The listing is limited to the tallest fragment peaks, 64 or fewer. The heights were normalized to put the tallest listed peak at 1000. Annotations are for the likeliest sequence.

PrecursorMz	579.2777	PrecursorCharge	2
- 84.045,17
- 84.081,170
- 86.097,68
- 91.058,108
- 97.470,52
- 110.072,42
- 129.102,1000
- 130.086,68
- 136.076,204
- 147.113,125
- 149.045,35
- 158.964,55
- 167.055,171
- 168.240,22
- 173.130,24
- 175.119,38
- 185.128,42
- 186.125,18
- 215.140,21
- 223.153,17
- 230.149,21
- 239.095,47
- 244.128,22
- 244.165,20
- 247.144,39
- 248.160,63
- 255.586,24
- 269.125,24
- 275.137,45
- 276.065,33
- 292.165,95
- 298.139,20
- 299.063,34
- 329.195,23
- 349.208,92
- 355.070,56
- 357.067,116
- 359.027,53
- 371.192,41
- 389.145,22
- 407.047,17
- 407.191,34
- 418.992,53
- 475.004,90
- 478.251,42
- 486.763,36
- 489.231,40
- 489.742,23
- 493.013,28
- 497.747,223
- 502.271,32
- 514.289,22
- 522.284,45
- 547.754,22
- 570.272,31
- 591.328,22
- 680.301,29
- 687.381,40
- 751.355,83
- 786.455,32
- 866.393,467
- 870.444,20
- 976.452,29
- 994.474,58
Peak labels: y1 +K at 147.113, y2 +T at 248.160, y3 +T at 349.208, y4 +E at 478.251, y5 +L at 591.328, y6 +C[Carbamidomethyl] at 751.355, y7 +D at 866.393, y8 +K at 994.474, y8(2+) at 497.747, b2 +YK at 292.165, b3 +D at 407.191, b5 +C[Carbamidomethyl]L at 680.301, y1-H2O at 129.102, y1-NH3 at 130.086, y2-H2O at 230.149, y8-NH3(2+) at 489.231, b2-NH3 at 275.137, precursor-H2O(2+) at 570.272, internal DC[Carbamidomethyl]L at 389.145, imm(E-H2O) at 84.045, imm(K-NH3) at 84.081, imm(L/I) at 86.097, imm(Y) at 136.076
Rank 1: YKDC[Carbamidomethyl]LETTK, probability 99%
Theoretical neutral mass: 1156.5434 Da
Cleavages seen: 8 of 8
Protein match: Probable helicase senataxin (SETX, Q7Z333)

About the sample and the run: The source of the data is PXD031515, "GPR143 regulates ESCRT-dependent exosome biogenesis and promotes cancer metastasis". Sampled organism(s): Homo sapiens. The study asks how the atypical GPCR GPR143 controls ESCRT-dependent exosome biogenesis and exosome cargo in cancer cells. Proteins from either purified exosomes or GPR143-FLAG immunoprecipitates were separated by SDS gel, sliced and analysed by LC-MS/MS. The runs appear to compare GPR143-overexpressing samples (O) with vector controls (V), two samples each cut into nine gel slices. MS instrument: Q Exactive.